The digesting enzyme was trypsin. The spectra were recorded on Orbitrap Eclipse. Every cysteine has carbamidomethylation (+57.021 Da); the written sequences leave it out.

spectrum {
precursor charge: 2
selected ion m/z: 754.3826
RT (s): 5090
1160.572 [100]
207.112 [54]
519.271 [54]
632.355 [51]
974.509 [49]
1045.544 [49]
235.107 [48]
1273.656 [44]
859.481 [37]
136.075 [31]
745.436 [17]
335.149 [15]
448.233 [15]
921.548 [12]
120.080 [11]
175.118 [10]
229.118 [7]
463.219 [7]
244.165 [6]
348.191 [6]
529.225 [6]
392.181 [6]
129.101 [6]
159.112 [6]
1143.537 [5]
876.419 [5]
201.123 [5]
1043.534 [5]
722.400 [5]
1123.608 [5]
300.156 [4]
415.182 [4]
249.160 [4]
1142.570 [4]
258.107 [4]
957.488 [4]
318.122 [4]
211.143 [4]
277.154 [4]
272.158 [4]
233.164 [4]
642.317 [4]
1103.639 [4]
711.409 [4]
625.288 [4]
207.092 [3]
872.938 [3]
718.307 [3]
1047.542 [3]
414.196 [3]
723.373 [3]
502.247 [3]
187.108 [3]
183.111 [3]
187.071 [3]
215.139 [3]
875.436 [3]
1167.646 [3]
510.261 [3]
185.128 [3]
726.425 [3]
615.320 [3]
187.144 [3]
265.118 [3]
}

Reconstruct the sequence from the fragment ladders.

The precursor sits at m/z 754.3826 with charge 2+, so the neutral mass is 1506.751 Da.

y-ion series, C-terminus onward, starting at 19.018 (water plus a proton):
y1 175.118: +156.100 = R
y2 335.149: +160.031 = C(+57.02)
y3 448.233: +113.084 = L/I
y4 519.271: +71.038 = A
y5 632.355: +113.084 = L/I
y6 745.436: +113.081 = L/I
y7 859.481: +114.045 = N
y8 974.509: +115.028 = D
y9 1045.544: +71.035 = A
y10 1160.572: +115.028 = D
y11 1273.656: +113.084 = L/I
Difference between MH+ and the last y ion: 234.10 = perhaps A + Y, or F + S, or H + P (order unknown)

We read the b series from the N-terminus, starting from a proton (1.007):
b2 235.107: +234.100 = perhaps A + Y, or F + S, or H + P (order unknown)
b3 348.191: +113.084 = L/I
b4 463.219: +115.028 = D

That gives [234.100 Da]LDADNLLALCR; these steps do not settle the rest. L = Leu or Ile.

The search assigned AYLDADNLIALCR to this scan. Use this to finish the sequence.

AY weighs 234.100, for the gap of 234.100.
Whole peptide: calculated 1506.750 Da, measured 1506.751.

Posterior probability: 0.99
Marked peaks: 136.075 (Imm-Y), 175.118 (y1), 185.128 (IA internal), 187.071 (DA internal), 201.123 (LD-CO internal), 207.112 (a2), 229.118 (LD internal), 235.107 (b2), 249.160 (YL-CO internal), 277.154 (YL internal), 300.156 (LDA internal), 318.122 (y2-NH3), 335.149 (y2), 348.191 (b3), 392.181 (YLD internal), 414.196 (ADNL internal), 415.182 (LDAD internal), 448.233 (y3), 463.219 (b4), 502.247 (y4-NH3), 519.271 (y4), 632.355 (y5), 745.436 (y6), 859.481 (y7), 957.488 (y8-NH3), 974.509 (y8), 1045.544 (y9), 1142.570 (y10-H2O), 1143.537 (y10-NH3), 1160.572 (y10), 1273.656 (y11)